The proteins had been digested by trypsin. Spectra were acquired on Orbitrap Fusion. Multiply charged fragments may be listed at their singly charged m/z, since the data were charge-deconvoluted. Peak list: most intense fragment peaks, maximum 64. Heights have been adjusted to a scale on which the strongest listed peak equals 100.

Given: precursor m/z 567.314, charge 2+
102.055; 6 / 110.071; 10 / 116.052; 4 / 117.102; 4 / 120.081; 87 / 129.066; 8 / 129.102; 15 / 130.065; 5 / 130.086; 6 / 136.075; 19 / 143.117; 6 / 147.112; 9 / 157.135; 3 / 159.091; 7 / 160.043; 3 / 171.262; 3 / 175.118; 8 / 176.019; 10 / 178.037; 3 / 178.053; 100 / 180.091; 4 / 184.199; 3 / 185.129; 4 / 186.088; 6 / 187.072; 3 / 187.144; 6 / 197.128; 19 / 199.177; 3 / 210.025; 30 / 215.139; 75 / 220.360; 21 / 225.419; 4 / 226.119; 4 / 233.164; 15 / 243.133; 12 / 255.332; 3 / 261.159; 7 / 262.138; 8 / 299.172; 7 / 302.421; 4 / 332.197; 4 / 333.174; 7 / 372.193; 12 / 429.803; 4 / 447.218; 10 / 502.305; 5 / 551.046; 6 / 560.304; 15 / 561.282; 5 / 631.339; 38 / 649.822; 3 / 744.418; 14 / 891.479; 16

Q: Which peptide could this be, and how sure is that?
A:
1. EIFLALNADK (0.99)

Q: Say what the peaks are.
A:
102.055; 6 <a1> / 110.071; 10 <?> / 116.052; 4 <?> / 117.102; 4 <?> / 120.081; 87 <F immonium> / 129.066; 8 <?> / 129.102; 15 <y1-H2O> / 130.065; 5 <?> / 130.086; 6 <y1-NH3> / 136.075; 19 <?> / 143.117; 6 <?> / 147.112; 9 <y1> / 157.135; 3 <LA-CO internal> / 159.091; 7 <?> / 160.043; 3 <?> / 171.262; 3 <?> / 175.118; 8 <?> / 176.019; 10 <?> / 178.037; 3 <?> / 178.053; 100 <?> / 180.091; 4 <?> / 184.199; 3 <?> / 185.129; 4 <LA internal> / 186.088; 6 <NA internal> / 187.072; 3 <AD internal> / 187.144; 6 <?> / 197.128; 19 <?> / 199.177; 3 <?> / 210.025; 30 <?> / 215.139; 75 <a2> / 220.360; 21 <?> / 225.419; 4 <?> / 226.119; 4 <?> / 233.164; 15 <IF-CO internal> / 243.133; 12 <b2> / 255.332; 3 <?> / 261.159; 7 <IF internal> / 262.138; 8 <y2> / 299.172; 7 <ALN internal> / 302.421; 4 <?> / 332.197; 4 <FLA internal> / 333.174; 7 <y3> / 372.193; 12 <b3-H2O> / 429.803; 4 <?> / 447.218; 10 <y4> / 502.305; 5 <?> / 551.046; 6 <?> / 560.304; 15 <y5> / 561.282; 5 <?> / 631.339; 38 <y6> / 649.822; 3 <?> / 744.418; 14 <y7> / 891.479; 16 <y8>

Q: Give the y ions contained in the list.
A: y1, y2, y3, y4, y5, y6, y7 and y8.